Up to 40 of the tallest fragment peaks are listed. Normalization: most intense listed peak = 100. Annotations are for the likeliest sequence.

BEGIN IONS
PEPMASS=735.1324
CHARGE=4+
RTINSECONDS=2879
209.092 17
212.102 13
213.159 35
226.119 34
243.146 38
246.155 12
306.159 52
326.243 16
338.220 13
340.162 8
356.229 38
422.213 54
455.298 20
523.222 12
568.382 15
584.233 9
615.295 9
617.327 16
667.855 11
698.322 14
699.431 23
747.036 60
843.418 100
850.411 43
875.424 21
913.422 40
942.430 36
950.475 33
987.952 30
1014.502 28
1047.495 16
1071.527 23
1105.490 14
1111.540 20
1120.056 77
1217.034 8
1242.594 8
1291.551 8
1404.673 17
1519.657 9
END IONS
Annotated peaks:
| m/z | ion |
|---|---|
| 850.411 | y15^2 |
| 950.475 | y17^2 +TV |
| 1014.502 | y19^2 +GA |
| 1071.527 | y20^2 +N |
| 1120.056 | y21^2 +P |
| 747.036 | y21^3 |
| 243.146 | b2 +NK |
| 356.229 | b3 +I |
| 455.298 | b4 +V |
| 568.382 | b5 +L |
| 1111.540 | y21-NH3^2 |
| 226.119 | b2-NH3 |
| 338.220 | b3-H2O |
| 212.102 | internal-PN |
| 213.159 | internal-IV |
| 326.243 | internal-IVL |
| 340.162 | internal-PNGA |
Candidates: {"NKIVLMPNGATVSAHSEENTRGELLEK": 0.90}
Modified residues: none
Molecular formula: C124H209N37O43S
Error: -0.7 ppm
Explained intensity: 49%
Bond coverage: 9 of 26
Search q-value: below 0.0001
Protein: Methylcytosine dioxygenase TET2 (Tet2, Q4JK59)
Location: 192-218
Precursor neutral mass: 2936.500 Da
Order taken from the database: N1-K2, G9-A10, T11-V12, S13-K27

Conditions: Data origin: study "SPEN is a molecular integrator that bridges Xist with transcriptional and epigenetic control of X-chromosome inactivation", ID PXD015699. The biological material was derived from Mus musculus. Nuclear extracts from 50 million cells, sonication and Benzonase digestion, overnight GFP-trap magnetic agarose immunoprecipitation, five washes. Experimental condition: material: nuclear extract; extract: GFP-trap immunoprecipitate. The proteins were cleaved with trypsin. Instrument = Q Exactive HF-X; fragmentation = HCD.